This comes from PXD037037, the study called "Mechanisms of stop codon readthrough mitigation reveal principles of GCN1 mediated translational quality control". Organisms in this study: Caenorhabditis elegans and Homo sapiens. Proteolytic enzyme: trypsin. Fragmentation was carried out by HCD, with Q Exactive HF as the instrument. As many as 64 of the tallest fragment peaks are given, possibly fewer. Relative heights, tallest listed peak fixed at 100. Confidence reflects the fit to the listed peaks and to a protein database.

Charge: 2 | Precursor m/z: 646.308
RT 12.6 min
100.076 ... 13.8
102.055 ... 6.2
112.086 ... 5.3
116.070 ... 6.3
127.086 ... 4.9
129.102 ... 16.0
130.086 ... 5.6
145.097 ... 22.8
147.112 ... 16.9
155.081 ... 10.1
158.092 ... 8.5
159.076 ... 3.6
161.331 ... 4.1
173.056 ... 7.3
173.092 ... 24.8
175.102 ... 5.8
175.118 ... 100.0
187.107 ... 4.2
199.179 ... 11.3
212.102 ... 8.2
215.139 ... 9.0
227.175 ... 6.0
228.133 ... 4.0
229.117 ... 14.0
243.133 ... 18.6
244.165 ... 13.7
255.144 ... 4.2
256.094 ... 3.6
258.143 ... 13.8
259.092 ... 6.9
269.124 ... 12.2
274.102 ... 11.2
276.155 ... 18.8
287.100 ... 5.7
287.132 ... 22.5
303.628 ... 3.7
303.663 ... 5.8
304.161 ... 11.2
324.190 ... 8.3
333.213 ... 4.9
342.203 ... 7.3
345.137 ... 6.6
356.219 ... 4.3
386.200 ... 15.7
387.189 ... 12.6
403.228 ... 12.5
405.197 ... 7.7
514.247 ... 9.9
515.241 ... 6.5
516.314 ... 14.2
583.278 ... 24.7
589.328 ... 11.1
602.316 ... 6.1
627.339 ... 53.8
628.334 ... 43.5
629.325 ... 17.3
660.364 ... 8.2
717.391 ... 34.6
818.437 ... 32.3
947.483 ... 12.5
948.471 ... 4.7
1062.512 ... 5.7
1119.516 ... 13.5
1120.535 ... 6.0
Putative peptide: ATGDETGAK[Carboxymethyl]VER
Estimated confidence: 75%
Lower-ranked matches: none of these, 25%
Fragment ions: 175.118 (y1), 717.391 (y6), 818.437 (y7), 173.092 (b2), 145.097 (a2), 287.132 (y2-NH3), 386.200 (y3-NH3), 229.117 (int. VE), 258.143 (int. AK[Carboxymethyl]), 1119.516 (y10), 947.483 (y8), 403.228 (y3), 274.102 (int. TGD), 304.161 (y2), 589.328 (y4), 155.081 (b2-H2O), 158.092 (y1-NH3), 660.364 (y5), 212.102 (b3-H2O), 173.056 (int. GD), 345.137 (b4), 102.055 (imm(E)), 1062.512 (y9), 112.086 (imm(R-NH3)), 256.094 (int. TGD-H2O), 159.076 (int. TG)